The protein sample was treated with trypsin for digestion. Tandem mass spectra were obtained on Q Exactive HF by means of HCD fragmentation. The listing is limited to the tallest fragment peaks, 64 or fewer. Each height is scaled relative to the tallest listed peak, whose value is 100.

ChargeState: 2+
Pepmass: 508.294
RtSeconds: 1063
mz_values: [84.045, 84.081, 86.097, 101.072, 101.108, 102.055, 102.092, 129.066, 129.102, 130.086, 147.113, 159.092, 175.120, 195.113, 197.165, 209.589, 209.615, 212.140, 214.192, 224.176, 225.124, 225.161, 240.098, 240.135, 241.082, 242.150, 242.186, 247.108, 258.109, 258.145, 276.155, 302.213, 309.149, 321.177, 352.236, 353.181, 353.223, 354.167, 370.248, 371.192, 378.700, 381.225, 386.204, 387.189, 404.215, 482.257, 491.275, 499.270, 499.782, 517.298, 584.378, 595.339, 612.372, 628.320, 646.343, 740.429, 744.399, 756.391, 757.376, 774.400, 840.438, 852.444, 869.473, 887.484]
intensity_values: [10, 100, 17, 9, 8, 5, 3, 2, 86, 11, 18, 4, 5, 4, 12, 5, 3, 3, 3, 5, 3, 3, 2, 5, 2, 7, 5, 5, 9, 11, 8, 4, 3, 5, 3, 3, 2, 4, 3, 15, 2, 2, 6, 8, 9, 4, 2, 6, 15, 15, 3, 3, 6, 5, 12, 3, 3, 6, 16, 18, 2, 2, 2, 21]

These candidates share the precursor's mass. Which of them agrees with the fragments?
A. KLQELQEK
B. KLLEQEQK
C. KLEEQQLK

A: KLQELQEK. Ion matches (b and y): 12 for A, 7 for B and 8 for C.

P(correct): 95%
Matched peaks:
147.11: y(1)
276.16: y(2)
404.22: y(3)
517.30: y(4)
646.34: y(5)
774.40: y(6)
887.48: y(7)
242.19: b(2)
370.25: b(3)
612.37: b(5)
740.43: b(6)
869.47: b(7)
129.10: y(1)-H2O
130.09: y(1)-NH3
258.15: y(2)-H2O
386.20: y(3)-H2O
387.19: y(3)-NH3
756.39: y(6)-H2O
757.38: y(6)-NH3
378.70: y(6)-H2O++
224.18: b(2)-H2O
225.16: b(2)-NH3
352.24: b(3)-H2O
482.26: b(4)-NH3
595.34: b(5)-NH3
852.44: b(7)-NH3
101.11: a(1)
214.19: a(2)
584.38: a(5)
499.78: prec-NH3++
240.10: int(QE-H2O)
242.15: int(LQ)
258.11: int(QE)
353.18: int(LQE-H2O)
371.19: int(LQE)
84.05: E-H2O immonium
84.08: K-NH3 immonium
86.10: L/I immonium
101.07: Q immonium
102.06: E immonium